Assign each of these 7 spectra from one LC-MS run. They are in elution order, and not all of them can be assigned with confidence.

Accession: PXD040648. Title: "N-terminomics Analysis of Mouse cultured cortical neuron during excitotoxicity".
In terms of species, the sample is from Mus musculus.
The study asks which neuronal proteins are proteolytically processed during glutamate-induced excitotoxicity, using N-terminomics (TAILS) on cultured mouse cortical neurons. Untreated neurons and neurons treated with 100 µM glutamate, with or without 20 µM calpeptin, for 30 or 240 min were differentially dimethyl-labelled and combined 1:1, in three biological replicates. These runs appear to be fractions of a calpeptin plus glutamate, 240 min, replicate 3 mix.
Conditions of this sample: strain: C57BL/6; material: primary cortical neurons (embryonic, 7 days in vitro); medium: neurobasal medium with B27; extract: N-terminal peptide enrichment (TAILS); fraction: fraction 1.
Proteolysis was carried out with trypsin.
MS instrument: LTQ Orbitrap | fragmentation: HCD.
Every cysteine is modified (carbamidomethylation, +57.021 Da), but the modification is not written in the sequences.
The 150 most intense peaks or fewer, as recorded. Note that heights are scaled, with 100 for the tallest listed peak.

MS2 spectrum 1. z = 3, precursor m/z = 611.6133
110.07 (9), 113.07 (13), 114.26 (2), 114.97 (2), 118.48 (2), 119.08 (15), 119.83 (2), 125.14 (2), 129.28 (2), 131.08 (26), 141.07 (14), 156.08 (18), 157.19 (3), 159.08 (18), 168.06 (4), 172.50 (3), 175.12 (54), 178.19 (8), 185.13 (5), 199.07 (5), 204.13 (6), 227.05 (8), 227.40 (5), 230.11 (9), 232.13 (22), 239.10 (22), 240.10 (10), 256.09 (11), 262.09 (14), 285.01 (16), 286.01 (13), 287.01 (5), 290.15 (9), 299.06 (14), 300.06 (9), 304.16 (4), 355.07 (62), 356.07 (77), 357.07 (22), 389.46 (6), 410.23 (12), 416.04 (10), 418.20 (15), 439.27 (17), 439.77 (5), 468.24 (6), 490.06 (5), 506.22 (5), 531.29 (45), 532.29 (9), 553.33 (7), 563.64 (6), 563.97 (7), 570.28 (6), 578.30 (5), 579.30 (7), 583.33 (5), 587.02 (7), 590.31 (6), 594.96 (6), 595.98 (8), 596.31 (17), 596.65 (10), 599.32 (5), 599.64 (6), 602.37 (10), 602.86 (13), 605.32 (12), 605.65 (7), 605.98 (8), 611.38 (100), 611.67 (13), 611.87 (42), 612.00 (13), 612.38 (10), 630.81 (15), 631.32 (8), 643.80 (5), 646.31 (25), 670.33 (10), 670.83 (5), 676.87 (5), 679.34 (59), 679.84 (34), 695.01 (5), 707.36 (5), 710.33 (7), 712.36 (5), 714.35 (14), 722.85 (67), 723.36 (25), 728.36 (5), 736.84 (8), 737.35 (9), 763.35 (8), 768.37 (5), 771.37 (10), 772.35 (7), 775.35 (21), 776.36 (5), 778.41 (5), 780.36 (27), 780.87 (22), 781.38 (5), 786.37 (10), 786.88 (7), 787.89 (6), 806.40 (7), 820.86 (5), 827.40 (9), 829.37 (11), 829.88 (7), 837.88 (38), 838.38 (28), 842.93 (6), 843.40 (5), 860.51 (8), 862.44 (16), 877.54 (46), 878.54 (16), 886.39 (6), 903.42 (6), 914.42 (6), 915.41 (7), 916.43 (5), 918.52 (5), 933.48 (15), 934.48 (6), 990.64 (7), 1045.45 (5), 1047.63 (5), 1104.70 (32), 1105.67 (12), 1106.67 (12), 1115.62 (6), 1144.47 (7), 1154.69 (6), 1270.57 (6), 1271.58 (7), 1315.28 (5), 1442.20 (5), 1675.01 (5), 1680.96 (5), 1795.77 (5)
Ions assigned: y1 +R at 175.12, y2 +D at 290.15, y3 +Q at 418.20, y4 +L at 531.29, y5 +D at 646.31, y6 +E at 775.35, y7 +Q at 903.42, y10(2+) +K[Dimethyl]NS at 630.81, y11(2+) +P at 679.34, y12(2+) +S at 722.85, y13(2+) +D at 780.36, y14(2+) +D at 837.88, b2 +GT at 159.08, b14(2+) at 772.35, y7-NH3 at 886.39, y11-H2O(2+) at 670.33, y11-NH3(2+) at 670.83, y12-NH3(2+) at 714.35, y13-H2O(2+) at 771.37, y14-NH3(2+) at 829.37, b2-H2O at 141.07, b3-H2O at 256.09, b14-H2O(2+) at 763.35, b15-H2O(2+) at 820.86, a2 at 131.08, internal PK[Dimethyl]NSQE at 712.36, y4 M+1 at 532.29, y10(2+) M+1 at 631.32, y11(2+) M+1 at 679.84, y12(2+) M+1 at 723.36, y13(2+) M+1 at 780.87, y14-NH3(2+) M+1 at 829.88, y14(2+) M+1 at 838.38
Rank 1: GTDDSPK[Dimethyl]NSQEDLQDR
Confidence: good

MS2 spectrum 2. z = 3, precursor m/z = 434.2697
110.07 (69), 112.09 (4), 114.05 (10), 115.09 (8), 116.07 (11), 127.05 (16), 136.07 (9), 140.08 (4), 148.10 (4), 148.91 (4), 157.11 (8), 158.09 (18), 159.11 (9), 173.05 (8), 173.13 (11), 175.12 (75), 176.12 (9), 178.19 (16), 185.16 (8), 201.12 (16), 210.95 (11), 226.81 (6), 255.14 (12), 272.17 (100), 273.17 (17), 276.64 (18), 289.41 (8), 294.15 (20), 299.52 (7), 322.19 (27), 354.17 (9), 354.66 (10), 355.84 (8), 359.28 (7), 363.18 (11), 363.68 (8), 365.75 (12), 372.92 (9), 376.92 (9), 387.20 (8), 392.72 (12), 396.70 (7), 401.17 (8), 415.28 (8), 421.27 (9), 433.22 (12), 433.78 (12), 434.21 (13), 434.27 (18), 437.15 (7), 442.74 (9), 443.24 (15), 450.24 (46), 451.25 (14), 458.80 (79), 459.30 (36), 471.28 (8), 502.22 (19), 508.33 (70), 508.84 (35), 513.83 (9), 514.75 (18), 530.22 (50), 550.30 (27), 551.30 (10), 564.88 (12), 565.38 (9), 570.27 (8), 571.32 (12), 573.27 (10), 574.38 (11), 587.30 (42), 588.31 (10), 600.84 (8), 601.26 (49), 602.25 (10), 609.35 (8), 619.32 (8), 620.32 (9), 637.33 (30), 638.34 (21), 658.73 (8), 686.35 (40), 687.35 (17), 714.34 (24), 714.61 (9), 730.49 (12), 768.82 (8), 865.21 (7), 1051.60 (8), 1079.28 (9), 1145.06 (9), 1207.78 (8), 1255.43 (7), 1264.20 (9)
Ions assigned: y1 +R at 175.12, y5 at 574.38, y6 +K[Dimethyl] at 730.49, y6(2+) at 365.75, y7(2+) +V at 415.28, y8(2+) +S at 458.80, y9(2+) +V at 508.33, y10(2+) +L at 564.88, y10(3+) at 376.92, b2 +GD at 173.05, b6 at 571.32, y1-H2O at 157.11, y1-NH3 at 158.09, prec(3+) at 434.27, R-NH3 immonium at 112.09, y1 M+1 at 176.12, y8(2+) M+1 at 459.30, y9(2+) M+1 at 508.84, y10(2+) M+1 at 565.38
Rank 1: GDLVSVK[Dimethyl]K[Dimethyl]SVGR
Confidence: good

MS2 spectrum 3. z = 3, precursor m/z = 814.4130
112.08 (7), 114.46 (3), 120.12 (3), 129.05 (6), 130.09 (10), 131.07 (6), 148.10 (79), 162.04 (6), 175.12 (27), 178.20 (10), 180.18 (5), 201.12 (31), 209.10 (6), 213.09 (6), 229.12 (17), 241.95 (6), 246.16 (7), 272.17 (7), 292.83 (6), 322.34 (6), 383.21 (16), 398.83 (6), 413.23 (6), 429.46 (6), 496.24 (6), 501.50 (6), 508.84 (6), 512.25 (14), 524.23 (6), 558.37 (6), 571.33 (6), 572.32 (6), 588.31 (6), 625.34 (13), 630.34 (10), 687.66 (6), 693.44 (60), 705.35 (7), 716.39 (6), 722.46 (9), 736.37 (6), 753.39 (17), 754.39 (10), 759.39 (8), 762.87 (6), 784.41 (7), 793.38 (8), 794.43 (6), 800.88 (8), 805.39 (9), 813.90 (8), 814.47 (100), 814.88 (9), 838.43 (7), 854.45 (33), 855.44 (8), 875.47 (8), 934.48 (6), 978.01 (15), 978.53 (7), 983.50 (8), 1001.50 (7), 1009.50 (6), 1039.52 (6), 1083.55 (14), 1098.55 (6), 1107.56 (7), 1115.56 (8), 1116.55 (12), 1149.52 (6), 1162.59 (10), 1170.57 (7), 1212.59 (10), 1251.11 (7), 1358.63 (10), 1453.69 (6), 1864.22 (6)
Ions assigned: y1 +R at 175.12, y2 +A at 246.16, y3 +H at 383.21, y4 +E at 512.25, y5 +L at 625.34, y6 +Q at 753.39, y7 +T at 854.45, y9 +TQ at 1083.55, y10 +E at 1212.59, y16(2+) at 934.48, y17(2+) +S at 978.01, b2 +VE at 229.12, b9 at 1001.50, b10 +D at 1116.55, b19(2+) at 1098.55, y6-NH3 at 736.37, y20-H2O(2+) at 1162.59, b9-H2O at 983.50, a2 at 201.12, y6 M+1 at 754.39
Rank 1: VEEESITK[Dimethyl]GDLETQTQLEHAR
Confidence: good

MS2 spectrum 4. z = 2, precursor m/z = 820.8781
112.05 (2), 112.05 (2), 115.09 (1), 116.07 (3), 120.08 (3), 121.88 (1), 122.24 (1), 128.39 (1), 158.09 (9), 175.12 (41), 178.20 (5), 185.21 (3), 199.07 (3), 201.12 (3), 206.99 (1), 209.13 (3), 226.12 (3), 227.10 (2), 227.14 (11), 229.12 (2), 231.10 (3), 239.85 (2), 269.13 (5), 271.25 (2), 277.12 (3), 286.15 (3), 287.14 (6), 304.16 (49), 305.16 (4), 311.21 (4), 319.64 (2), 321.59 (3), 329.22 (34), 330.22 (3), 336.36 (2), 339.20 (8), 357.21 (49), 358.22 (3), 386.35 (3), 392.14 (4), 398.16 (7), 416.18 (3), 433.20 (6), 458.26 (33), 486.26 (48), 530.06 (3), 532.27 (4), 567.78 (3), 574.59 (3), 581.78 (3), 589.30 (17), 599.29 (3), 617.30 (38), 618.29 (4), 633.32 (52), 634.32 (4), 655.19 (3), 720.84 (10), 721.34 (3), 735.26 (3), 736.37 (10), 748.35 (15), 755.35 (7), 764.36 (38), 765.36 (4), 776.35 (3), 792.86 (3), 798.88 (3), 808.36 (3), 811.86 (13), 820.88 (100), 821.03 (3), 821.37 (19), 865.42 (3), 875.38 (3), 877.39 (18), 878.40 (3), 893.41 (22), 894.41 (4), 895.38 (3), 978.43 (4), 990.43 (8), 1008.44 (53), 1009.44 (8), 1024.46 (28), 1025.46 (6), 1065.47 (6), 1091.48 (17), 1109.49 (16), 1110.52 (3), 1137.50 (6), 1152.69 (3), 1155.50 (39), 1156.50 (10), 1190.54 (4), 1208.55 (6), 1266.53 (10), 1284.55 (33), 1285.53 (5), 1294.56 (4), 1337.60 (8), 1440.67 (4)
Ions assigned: none
Rank 1: no reliable match

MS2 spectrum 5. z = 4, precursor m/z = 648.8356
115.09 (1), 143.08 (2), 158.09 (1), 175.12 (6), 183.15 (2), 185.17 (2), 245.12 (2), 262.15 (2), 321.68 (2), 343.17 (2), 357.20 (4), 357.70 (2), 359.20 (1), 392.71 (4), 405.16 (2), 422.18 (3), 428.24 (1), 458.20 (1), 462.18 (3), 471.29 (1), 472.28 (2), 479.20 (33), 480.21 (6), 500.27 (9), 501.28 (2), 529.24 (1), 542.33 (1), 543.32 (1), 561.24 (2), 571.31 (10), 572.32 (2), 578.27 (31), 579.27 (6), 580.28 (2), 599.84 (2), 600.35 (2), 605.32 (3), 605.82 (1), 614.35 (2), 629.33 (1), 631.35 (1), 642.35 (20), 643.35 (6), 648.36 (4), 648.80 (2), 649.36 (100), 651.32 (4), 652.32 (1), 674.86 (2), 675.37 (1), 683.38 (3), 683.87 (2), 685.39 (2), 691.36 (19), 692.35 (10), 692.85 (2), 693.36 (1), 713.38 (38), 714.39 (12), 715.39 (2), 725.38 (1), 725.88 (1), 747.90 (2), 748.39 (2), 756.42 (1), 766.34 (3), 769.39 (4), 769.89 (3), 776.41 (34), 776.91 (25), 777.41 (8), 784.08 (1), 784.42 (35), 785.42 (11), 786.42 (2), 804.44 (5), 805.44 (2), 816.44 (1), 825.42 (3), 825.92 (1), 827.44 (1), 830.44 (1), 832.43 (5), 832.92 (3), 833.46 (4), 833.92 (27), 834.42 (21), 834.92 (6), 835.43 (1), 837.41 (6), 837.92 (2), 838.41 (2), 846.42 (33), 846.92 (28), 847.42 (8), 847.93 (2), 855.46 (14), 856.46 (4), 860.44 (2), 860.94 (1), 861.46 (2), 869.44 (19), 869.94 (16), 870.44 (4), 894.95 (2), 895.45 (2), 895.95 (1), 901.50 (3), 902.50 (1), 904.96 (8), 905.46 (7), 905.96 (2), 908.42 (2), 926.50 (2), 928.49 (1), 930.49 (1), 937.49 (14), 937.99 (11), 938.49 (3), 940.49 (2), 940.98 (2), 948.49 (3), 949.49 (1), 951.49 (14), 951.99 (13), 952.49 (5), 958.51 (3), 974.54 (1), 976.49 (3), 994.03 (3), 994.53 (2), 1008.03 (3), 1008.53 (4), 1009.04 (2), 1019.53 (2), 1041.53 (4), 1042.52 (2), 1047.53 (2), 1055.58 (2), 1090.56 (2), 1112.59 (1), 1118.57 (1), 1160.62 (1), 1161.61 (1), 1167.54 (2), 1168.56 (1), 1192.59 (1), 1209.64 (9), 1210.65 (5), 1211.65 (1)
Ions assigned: none
Rank 1: unknown

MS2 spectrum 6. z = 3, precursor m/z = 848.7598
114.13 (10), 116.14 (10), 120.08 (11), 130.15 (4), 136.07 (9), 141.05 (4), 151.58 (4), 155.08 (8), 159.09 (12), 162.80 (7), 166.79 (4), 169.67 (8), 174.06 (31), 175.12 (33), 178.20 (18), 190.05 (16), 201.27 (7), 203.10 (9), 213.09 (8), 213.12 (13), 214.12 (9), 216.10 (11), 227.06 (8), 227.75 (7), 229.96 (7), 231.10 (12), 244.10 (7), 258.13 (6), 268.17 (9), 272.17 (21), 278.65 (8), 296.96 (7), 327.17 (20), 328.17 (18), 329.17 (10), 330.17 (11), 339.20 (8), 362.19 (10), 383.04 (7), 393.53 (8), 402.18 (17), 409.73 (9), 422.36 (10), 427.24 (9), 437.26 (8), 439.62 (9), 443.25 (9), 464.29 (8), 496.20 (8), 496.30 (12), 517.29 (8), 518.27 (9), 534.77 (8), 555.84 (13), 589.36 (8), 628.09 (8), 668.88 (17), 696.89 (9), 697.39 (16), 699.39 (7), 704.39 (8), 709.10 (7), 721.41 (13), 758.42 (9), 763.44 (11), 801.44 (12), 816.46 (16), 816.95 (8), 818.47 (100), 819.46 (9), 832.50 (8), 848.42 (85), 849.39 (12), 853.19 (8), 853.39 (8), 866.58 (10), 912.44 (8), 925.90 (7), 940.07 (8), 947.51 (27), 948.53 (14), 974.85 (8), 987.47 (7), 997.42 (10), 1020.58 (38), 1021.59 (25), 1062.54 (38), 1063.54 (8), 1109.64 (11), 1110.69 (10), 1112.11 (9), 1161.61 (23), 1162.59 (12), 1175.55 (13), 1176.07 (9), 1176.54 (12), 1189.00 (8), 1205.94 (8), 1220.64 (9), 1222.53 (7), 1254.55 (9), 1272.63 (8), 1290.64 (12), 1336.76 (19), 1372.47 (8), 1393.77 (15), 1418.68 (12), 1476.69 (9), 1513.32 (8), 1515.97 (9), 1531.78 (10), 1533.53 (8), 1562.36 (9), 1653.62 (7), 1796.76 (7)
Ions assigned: y1 +R at 175.12, y4 +HAL at 496.30, y6 +PQ at 721.41, y7 +P at 818.47, y7(2+) at 409.73, y8 +E at 947.51, y9 +D at 1062.54, y10 +V at 1161.61, y11 +E at 1290.64, y12 +Q at 1418.68, y13 +L at 1531.78, y6-NH3 at 704.39, y7-NH3 at 801.44, y11-H2O at 1272.63, internal GPL at 268.17, internal AGPL at 339.20, internal CLQ at 402.18, W immonium at 159.09, y9 M+1 at 1063.54
Rank 1: ISQWAGPLCLQEVDEPPQHALR
Confidence: good

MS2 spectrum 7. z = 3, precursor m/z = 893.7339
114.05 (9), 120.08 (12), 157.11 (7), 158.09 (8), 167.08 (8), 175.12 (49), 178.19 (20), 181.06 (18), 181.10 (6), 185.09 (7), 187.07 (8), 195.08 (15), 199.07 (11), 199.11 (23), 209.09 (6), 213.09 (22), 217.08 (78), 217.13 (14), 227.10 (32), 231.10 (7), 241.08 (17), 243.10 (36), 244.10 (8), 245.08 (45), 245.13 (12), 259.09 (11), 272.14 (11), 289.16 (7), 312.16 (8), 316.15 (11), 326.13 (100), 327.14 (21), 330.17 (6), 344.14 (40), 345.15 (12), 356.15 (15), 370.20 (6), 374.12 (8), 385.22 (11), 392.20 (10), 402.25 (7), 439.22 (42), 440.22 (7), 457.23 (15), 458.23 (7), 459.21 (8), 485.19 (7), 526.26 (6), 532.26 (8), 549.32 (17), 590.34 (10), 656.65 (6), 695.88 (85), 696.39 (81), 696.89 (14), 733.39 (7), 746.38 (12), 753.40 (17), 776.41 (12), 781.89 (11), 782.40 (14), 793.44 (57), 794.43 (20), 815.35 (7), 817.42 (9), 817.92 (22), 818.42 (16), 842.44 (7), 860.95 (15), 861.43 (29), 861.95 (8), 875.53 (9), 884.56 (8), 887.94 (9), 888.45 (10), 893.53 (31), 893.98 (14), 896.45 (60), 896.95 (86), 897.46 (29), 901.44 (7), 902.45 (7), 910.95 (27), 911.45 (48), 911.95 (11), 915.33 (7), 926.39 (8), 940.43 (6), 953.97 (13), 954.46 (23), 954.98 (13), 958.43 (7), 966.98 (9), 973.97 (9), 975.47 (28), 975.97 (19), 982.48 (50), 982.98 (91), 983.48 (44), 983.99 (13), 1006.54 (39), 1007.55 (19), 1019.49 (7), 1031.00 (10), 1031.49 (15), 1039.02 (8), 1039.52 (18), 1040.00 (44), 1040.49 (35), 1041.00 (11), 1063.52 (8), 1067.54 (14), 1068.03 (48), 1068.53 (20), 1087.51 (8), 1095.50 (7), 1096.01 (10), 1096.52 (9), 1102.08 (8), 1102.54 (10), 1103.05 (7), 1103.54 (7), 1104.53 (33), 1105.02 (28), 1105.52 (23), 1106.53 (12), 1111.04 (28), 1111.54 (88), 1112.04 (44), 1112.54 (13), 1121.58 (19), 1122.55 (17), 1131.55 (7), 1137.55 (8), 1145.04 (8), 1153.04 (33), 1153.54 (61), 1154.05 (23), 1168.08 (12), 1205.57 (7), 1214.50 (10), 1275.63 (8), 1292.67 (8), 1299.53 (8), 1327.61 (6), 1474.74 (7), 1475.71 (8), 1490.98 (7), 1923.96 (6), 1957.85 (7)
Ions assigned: y1 +R at 175.12, y2 +N at 289.16, y3 +I at 402.25, y4 +F at 549.32, y6 +PF at 793.44, y10 at 1121.58, y12(2+) +LR at 695.88, y13(2+) +D at 753.40, y14(2+) +E at 817.92, y16(2+) +GE at 910.95, y17(2+) +E at 975.47, y18(2+) +E at 1040.00, y20(2+) +PE at 1153.04, b2 +DE at 245.08, b3 +E at 374.12, b8 at 915.33, y1-H2O at 157.11, y1-NH3 at 158.09, y2-NH3 at 272.14, y3-NH3 at 385.22, y6-NH3 at 776.41, y18-H2O(2+) at 1031.00, a2 at 217.08, internal EEP at 356.15, internal PFF at 392.20, F immonium at 120.08, y12(2+) M+1 at 696.39, y12(2+) M+2 at 696.89, y6 M+1 at 794.43, y14(2+) M+1 at 818.42, y16(2+) M+1 at 911.45, y17(2+) M+1 at 975.97, y18-H2O(2+) M+1 at 1031.49, y18(2+) M+1 at 1040.49, y18(2+) M+2 at 1041.00, y20(2+) M+1 at 1153.54, y20(2+) M+2 at 1154.05
Rank 1: DEEPEEEGEEDLRDGGVPFFINR selected as M+1
Confidence: firm